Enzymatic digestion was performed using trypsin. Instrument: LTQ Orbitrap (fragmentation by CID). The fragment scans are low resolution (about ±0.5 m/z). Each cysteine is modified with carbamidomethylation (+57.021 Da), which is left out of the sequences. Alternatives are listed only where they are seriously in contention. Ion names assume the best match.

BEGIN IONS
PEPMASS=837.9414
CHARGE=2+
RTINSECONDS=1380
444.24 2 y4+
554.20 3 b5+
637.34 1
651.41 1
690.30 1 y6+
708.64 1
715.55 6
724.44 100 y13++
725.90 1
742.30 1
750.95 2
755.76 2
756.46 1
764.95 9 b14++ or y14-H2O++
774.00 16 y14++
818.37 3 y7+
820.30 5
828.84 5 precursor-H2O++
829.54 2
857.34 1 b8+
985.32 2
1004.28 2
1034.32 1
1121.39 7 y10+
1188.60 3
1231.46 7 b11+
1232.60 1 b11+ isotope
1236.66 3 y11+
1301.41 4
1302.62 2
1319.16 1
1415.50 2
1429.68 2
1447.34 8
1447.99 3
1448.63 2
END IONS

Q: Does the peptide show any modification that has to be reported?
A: No modification to report.

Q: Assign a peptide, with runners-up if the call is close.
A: KVPNDSSEKMDALLK (near certain, 99%)